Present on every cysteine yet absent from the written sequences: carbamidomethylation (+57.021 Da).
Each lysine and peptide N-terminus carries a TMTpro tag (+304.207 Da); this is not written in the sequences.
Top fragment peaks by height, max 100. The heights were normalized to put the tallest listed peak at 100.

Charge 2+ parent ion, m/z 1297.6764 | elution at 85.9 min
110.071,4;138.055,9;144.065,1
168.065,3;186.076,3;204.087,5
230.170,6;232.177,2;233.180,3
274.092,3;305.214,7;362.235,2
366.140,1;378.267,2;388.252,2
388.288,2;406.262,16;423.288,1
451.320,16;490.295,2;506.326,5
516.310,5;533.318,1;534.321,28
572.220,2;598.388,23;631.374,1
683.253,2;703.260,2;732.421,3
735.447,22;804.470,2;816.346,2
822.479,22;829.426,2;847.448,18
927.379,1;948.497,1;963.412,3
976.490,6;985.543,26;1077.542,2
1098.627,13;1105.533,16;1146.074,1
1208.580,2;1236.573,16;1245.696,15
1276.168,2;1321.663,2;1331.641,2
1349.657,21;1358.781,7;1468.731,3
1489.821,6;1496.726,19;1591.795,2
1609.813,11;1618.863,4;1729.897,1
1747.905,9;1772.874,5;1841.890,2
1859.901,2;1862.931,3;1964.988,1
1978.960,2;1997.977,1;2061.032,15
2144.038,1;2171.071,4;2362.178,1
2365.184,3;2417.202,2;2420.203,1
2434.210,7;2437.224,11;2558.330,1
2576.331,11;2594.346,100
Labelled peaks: 451.320 is y1+ +K | 598.388 is y2+ +F | 735.447 is y3+ +H | 822.479 is y4+ +S | 985.543 is y5+ +Y | 1098.627 is y6+ +I | 1245.696 is y7+ +F | 1358.781 is y8+ +L | 1489.821 is y9+ +M | 1618.863 is y10+ +E | 1747.905 is y11+ +E | 1862.931 is y12+ +D | 2061.032 is y14+ +PT | 406.262 is b1+ +T | 534.321 is b2+ +Q | 631.374 is b3+ +P | 732.421 is b4+ +T | 847.448 is b5+ +D | 976.490 is b6+ +E | 1105.533 is b7+ +E | 1236.573 is b8+ +M | 1349.657 is b9+ +L | 1496.726 is b10+ +F | 1609.813 is b11+ +I | 1772.874 is b12+ +Y | 1859.901 is b13+ +S | 2144.038 is b15+ +HF | 804.470 is y4-H2O+ | 1729.897 is y11-H2O+ | 2171.071 is y15-H2O+ | 516.310 is b2-H2O+ | 1331.641 is b9-H2O+ | 1591.795 is b11-H2O+ | 1841.890 is b13-H2O+ | 1978.960 is b14-H2O+ | 378.267 is a1+ | 506.326 is a2+ | 948.497 is a6+ | 1077.542 is a7+ | 1208.580 is a8+ | 1321.663 is a9+ | 1468.731 is a10+ | 2594.346 is parent+ | 572.220 is int. PTDEE | 703.260 is int. PTDEEM | 110.071 is imm. H | 305.214 is whole tag
Match: TQPTDEEMLFIYSHFK, 99%
Calculated mass: 2593.3384 Da
Explained intensity: 84%
Cleavages seen: 15 of 15
Protein match: Acyl-CoA-binding protein (Dbi, P11030)
Protein positions: 18-33
Taxon: Rattus norvegicus
Observed mass: 2593.338 Da
Order not fixed by the main ion series: none

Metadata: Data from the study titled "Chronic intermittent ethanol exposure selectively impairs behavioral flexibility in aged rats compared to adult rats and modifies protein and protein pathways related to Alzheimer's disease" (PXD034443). Taxonomy: Rattus norvegicus. Experimental condition: material: hippocampus; time: aged (70 weeks old at start); tmt mix: ethanol gavage and water gavage rats; fraction: 2. The digestion used trypsin. Instrument = Q Exactive HF.